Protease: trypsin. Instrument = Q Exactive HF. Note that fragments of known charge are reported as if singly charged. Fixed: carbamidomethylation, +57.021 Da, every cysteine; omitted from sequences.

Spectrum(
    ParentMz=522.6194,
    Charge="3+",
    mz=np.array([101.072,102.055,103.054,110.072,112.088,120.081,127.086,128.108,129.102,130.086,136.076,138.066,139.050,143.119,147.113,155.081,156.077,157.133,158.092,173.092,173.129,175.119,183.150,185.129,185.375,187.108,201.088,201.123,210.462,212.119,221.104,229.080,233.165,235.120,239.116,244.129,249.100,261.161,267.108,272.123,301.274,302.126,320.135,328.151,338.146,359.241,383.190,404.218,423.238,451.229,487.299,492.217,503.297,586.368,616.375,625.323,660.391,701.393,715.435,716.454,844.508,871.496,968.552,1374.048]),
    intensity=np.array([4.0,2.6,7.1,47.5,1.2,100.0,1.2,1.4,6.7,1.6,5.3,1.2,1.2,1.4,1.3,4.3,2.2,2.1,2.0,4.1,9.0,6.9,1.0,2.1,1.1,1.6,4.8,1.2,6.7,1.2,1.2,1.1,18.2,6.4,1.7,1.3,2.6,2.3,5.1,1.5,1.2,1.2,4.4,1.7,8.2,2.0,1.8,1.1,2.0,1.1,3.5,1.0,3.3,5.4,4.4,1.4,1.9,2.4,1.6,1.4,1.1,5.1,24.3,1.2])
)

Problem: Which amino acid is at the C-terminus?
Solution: Arginine (R)

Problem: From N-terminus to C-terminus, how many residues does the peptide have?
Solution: Peptide length = 14 residues.

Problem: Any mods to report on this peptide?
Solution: Negative.

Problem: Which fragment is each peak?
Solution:
* 120.081 = imm(F)
* 110.072 = imm(H)
* 968.552 = y9
* 233.165 = a2
* 338.146 = int AEH
* 175.119 = y1
* 235.120 = int HP
* 586.368 = y5
* 871.496 = y8
* 267.108 = int EH
* 201.088 = int AE
* 320.135 = int AEH-H2O
* 155.081 = int PG
* 173.092 = int AE-CO
* 101.072 = imm(Q)
* 487.299 = y4
* 249.100 = int EH-H2O
* 102.055 = imm(E)
* 701.393 = y6
* 261.161 = b2
* 157.133 = int LA-CO
* 185.129 = int LA
* 158.092 = y1-NH3
* 359.241 = y3
* 383.190 = int PGID
* 239.116 = int EH-CO
* 127.086 = int PG-CO
* 112.088 = imm(R-NH3)
* 451.229 = int LAEH

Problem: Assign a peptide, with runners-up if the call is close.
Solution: FLAEHPGIDVQALR
Reliability: confident
Close rivals: none

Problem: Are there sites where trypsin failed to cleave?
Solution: None.

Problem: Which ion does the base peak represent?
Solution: Identity of m/z 120.081: imm(F) - the immonium ion of phenylalanine.

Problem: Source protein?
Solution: Dual-action ribosomal maturation protein DarP (darP, Q0K886), residues 142 to 155.

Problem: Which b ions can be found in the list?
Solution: b2.